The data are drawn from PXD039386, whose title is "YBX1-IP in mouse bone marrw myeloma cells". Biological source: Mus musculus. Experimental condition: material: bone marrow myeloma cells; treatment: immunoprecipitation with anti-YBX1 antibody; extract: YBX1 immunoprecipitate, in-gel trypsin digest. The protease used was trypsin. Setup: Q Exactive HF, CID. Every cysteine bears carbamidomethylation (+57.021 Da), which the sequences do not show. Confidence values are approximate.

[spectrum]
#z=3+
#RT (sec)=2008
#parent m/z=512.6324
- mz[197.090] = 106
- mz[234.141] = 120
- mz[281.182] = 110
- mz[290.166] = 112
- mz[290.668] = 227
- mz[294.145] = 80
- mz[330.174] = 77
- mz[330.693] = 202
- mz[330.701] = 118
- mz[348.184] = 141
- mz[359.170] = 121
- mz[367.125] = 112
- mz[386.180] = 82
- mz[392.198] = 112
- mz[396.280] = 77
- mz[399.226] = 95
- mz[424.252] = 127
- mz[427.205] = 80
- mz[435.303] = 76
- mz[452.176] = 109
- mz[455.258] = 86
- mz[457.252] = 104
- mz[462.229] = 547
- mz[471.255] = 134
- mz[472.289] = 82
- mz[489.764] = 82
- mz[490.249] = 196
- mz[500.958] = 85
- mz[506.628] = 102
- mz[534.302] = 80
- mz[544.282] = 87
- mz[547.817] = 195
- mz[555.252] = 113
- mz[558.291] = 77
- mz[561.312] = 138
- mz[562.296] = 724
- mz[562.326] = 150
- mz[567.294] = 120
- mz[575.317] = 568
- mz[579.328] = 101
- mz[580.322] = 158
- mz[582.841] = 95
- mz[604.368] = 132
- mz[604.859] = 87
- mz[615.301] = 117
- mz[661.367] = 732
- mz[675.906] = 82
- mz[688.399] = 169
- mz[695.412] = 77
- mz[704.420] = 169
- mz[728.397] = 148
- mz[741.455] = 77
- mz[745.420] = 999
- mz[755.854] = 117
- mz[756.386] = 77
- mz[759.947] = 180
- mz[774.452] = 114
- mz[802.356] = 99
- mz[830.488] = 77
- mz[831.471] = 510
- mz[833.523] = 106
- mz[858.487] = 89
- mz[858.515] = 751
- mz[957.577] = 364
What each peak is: 234.141 is y2+; 290.166 is b5++; 330.174 is y3-H2O+; 330.693 is b6-H2O++; 348.184 is y3+; 424.252 is b4-H2O+; 455.258 is internal-ILNN; 462.229 is y4+; 472.289 is b9-H2O++; 506.628 is p-H2O+++; 547.817 is y10++; 558.291 is y5-NH3+; 561.312 is b5-H2O+; 562.296 is b5-NH3+; 575.317 is y5+; 579.328 is b5+; 604.368 is y11++; 661.367 is b6-NH3+; 688.399 is y6+; 695.412 is y13-H2O++; 704.420 is y13++; 728.397 is y7-NH3+; 745.420 is y7+; 774.452 is b7-NH3+; 830.488 is b8-H2O+; 831.471 is b8-NH3+; 858.515 is y8+; 957.577 is y9+
Peptide call: QSILHVLGILNNSK - 99%
Modifications: none
Matched intensity: 66%
Bond coverage: 11 of 13
From protein: NFX1-type zinc finger-containing protein 1 (Znfx1, Q8R151)
Organism: Mus musculus
Neutral mass: 1534.875 Da
Residues whose order the peaks leave open: S2-I3, S13-K14